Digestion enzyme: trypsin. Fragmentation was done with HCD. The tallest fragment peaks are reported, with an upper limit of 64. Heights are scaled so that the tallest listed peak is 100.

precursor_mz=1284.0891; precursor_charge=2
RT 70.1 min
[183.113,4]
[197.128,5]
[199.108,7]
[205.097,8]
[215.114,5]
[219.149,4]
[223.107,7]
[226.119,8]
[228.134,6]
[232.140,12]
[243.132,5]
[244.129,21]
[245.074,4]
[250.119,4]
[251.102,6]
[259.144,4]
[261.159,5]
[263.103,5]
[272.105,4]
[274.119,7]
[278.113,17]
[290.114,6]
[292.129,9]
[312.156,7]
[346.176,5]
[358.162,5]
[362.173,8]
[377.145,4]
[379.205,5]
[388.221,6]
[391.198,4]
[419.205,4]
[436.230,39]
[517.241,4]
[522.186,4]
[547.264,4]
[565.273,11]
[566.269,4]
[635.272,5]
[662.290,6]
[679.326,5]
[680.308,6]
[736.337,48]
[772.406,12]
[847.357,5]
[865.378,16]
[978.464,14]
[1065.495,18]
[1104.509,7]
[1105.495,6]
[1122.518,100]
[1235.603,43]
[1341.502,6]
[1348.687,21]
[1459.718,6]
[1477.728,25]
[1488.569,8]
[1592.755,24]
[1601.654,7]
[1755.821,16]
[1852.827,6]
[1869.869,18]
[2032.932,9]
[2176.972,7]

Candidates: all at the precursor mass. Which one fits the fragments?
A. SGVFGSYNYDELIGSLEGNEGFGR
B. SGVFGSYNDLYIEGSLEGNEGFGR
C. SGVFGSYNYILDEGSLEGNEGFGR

A
b and y ions matched in the spectrum: 19 for A, 16 for B and 17 for C.

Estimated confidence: confident
Assigned peaks:
205.097: int. FG
215.114: y2-NH3
223.107: int. SY-CO
226.119: b3-H2O
232.140: y2
243.132: int. EL
244.129: b3
250.119: int. YN-CO
251.102: int. SY
274.119: int. FGS-H2O
278.113: int. YN
292.129: int. FGS
358.162: int. DEL
379.205: y3
391.198: b4
419.205: y4-NH3
436.230: y4
517.241: b6-H2O
522.186: int. NYDE
547.264: y5-H2O
565.273: y5
662.290: y6-NH3
680.308: b7-H2O
736.337: y7
865.378: y8
978.464: y9
1065.495: y10
1104.509: y11-H2O
1105.495: y11-NH3
1122.518: y11
1235.603: y12
1348.687: y13
1459.718: y14-H2O
1477.728: y14
1592.755: y15
1755.821: y16
1852.827: y17-NH3
1869.869: y17
2032.932: y18
2176.972: y20